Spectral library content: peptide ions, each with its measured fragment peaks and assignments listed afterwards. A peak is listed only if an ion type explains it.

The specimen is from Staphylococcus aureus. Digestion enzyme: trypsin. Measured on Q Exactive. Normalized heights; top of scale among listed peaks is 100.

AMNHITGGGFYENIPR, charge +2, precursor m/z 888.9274
[
175.089[1] "a2"
203.084[2] "b2"
224.114[2] "int NH-CO"
228.134[2] "int NI"
251.150[4] "int HI"
252.109[4] "int NH"
255.144[2] "y2-NH3"
272.171[8] "y2"
317.128[4] "b3"
365.193[3] "int NHI"
426.191[27] "a4"
437.159[2] "b4-NH3"
454.186[37] "b4"
499.298[5] "y4"
539.274[16] "a5"
567.269[24] "b5"
668.317[7] "b6"
721.864[3] "y13-H2O++"
725.337[3] "b7"
791.406[3] "y6"
879.920[4] "parent-H2O++"
995.496[6] "y8"
1052.505[10] "y9"
1109.535[36] "y10"
1192.577[4] "y11-H2O"
1210.582[100] "y11"
1323.668[31] "y12"
1392.596[3] "b13"
1460.724[13] "y13"
1505.677[3] "b14"
]
Probability: 99%

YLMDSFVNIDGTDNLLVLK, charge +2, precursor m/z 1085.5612
[
136.075[21] "imm(Y)"
147.113[14] "y1"
247.144[8] "int FV"
249.159[52] "a2"
260.196[23] "y2"
277.154[50] "b2"
359.265[31] "y3"
440.284[10] "int NLLV"
449.203[17] "int DSFV"
472.350[19] "y4"
523.220[30] "b4"
699.476[19] "y6"
814.501[20] "y7"
972.576[62] "y9"
1200.682[21] "y11"
1314.722[100] "y12"
1413.789[45] "y13"
1560.852[23] "y14"
]
Probability: 99%

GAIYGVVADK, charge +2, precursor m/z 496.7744
[
129.066[4] "b2"
129.102[4] "y1-H2O"
130.086[2] "y1-NH3"
136.076[15] "imm(Y)"
147.113[4] "y1"
157.097[2] "int GV"
171.113[2] "int VA"
214.154[3] "a3"
221.091[7] "int YG"
242.149[18] "b3"
244.129[2] "y2-H2O"
249.159[15] "int IY-CO"
256.165[6] "int GVV"
262.139[14] "y2"
277.154[4] "int IY"
286.139[3] "int VAD"
315.166[2] "y3-H2O"
320.160[12] "int YGV"
327.202[5] "int GVVA"
333.176[24] "y3"
376.202[2] "y7++"
419.228[3] "int YGVV"
432.245[25] "y4"
487.767[2] "parent-H2O++"
531.313[10] "y5"
588.334[72] "y6"
733.388[3] "y7-H2O"
751.397[100] "y7"
864.481[8] "y8"
]
Probability: 99%

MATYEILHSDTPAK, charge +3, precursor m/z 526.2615
[
129.102[16] "y1-H2O"
130.086[11] "y1-NH3"
136.076[25] "imm(Y)"
147.113[11] "y1"
175.090[57] "a2"
203.085[25] "b2"
218.150[7] "y2"
225.098[19] "int HS"
237.123[40] "int TY-CO"
247.107[9] "int TY-H2O"
265.118[31] "int TY"
293.113[21] "int YE"
315.202[29] "y3"
394.160[33] "int TYE"
406.197[10] "int YEI"
416.250[36] "y4"
441.173[8] "int HSDT"
465.198[8] "int ATYE"
507.244[7] "int TYEI"
618.308[47] "y6"
737.360[9] "y7-H2O"
755.367[100] "y7"
868.452[68] "y8"
981.534[28] "y9"
1092.569[11] "y10-H2O"
1110.580[26] "y10"
1273.639[36] "y11"
1374.687[40] "y12"
1427.717[15] "y13-H2O"
1445.726[26] "y13"
]
Probability: 99%